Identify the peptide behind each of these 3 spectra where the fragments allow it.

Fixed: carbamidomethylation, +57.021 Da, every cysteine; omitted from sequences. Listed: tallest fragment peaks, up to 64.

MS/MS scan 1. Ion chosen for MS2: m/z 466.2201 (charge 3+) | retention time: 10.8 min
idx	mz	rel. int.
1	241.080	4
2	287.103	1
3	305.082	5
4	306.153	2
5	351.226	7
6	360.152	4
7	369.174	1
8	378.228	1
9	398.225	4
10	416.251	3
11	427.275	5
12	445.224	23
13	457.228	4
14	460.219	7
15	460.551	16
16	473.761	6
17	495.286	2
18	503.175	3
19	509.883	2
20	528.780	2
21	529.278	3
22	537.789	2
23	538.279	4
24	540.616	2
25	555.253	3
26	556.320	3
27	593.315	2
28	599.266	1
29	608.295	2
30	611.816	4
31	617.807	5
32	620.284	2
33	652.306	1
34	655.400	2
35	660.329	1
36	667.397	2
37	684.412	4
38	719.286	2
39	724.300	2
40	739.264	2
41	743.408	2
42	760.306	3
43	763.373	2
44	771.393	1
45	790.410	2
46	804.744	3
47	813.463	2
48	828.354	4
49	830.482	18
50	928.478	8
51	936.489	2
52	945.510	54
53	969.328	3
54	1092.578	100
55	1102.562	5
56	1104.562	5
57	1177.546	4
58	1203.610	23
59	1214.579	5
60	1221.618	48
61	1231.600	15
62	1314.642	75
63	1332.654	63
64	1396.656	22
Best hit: [+27.9949]-M[+15.9949]EFDEKELRR
Estimated confidence: fairly confident, 90%
Modified residues: formylation on the N-terminus and oxidation on M1
Annotated peaks:
  241.080 b2-CH4SO
  305.082 b2
  351.226 y5^2
  427.275 y3-NH3
  460.219 parent-H2O^3
  460.551 parent-NH3^3
  503.175 b4-CH4SO
  537.789 y8-H2O^2
  538.279 y8-NH3^2
  556.320 y4-NH3
  684.412 y5-NH3
  813.463 y6-NH3
  830.482 y6
  928.478 y7-NH3
  945.510 y7
  1092.578 y8
  1203.610 y9-H2O
  1221.618 y9
  1396.656 parent

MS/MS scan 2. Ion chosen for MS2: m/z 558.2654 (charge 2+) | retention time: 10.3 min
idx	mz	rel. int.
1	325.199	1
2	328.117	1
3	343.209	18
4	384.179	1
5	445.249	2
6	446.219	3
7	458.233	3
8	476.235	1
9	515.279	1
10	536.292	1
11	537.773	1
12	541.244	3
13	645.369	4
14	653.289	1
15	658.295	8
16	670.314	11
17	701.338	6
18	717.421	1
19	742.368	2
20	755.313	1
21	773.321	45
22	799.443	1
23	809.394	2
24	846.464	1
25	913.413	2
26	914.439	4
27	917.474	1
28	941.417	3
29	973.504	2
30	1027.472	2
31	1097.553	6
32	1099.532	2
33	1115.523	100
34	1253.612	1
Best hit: [+27.9949]-NFRPDDPAR
Estimated confidence: leaning, 70%
Runners-up: none of these [doubtful, 30%]
Annotated peaks:
  325.199 y3-H2O
  328.117 int(PDD)
  343.209 y3
  446.219 b3
  458.233 y4
  653.289 y6-NH3
  658.295 b5
  670.314 y6
  755.313 b6-H2O
  773.321 b6
  809.394 y7-NH3
  913.413 a8
  941.417 b8
  973.504 y8
  1115.523 parent

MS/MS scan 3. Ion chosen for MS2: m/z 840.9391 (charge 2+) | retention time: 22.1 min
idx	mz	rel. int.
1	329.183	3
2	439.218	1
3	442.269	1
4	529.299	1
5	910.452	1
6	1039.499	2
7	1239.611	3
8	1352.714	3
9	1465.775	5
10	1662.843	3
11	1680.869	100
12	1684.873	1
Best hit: SQLLSIEKEVDEYK
Estimated confidence: confident, 99%
Modified residues: none
Specificity: one end was not made by the enzyme
Annotated peaks:
  329.183 b3
  439.218 y3
  442.269 b4
  529.299 b5
  910.452 y7
  1039.499 y8
  1239.611 y10
  1352.714 y11
  1465.775 y12
  1680.869 parent

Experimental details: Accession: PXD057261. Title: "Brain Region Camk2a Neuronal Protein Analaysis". The sample analysed here came from Mus musculus. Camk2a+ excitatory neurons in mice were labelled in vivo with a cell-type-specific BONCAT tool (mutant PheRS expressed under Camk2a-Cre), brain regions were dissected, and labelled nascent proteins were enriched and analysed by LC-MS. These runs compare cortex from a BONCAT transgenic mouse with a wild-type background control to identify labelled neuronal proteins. Brain tissue sonicated in urea/SDS lysis buffer, lipid and nucleic acid removal, pre-clearing, enrichment of azide-labelled proteins on DBCO agarose beads, digestion, desalting; nanoElute C18 25 cm, 32 min gradient, timsTOF Pro DDA-PASEF. Conditions of this sample: extract: BONCAT-labelled protein enrichment (DBCO beads). The peptides result from digestion with trypsin. The experiment used timsTOF Pro as its mass spectrometer.